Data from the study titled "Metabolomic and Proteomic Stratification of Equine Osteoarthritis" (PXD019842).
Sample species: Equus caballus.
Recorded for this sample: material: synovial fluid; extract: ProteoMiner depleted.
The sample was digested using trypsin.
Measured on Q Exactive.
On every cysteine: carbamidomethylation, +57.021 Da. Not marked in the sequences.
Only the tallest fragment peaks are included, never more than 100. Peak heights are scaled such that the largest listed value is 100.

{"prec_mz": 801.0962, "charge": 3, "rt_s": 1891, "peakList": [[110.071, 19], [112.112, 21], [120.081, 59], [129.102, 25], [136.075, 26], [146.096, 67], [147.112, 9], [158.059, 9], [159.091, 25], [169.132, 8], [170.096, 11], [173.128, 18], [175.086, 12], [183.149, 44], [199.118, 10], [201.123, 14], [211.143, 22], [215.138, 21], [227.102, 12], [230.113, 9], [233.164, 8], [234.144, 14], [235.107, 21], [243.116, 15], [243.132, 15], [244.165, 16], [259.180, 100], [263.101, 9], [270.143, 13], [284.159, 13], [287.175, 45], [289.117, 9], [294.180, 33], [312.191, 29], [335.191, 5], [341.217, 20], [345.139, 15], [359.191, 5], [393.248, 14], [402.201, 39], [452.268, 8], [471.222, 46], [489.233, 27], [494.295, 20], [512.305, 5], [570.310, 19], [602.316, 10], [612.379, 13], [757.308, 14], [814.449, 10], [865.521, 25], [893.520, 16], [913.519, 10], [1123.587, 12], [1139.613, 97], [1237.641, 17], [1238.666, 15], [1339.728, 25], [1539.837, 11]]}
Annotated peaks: a1 = 112.112; Imm-F = 120.081; y1-H2O = 129.102; Imm-Y = 136.075; y1 = 147.112; internal TV-CO = 173.128; internal PI-CO = 183.149; internal TV = 201.123; internal PI = 211.143; internal IT = 215.138; internal PE = 227.102; internal FD-CO = 235.107; y2 = 244.165; a2 = 259.180; internal FD = 263.101; b2 = 287.175; internal PIT-H2O = 294.180; internal PIT = 312.191; b3 = 402.201; b4-H2O = 471.222; b4 = 489.233; internal PITVT = 512.305; y10²⁺ = 570.310; y7 = 814.449; y8 = 913.519; y10 = 1139.613; y12 = 1339.728; y14 = 1539.837
Match: [Delta:H(2)C(2)]-LFDSYPITVTVPEVVSRNNPK (prob. 90%)
Intensity explained: 64% | Backbone bonds with an ion: 10 of 20 | Protein match: Clusterin (CLU, Q29482) | Observed mass: 2400.267 Da | Residues the ladder does not order: L1-F2, Y5-I7, T8-V9, T10-V11, P12-E13, V15-N19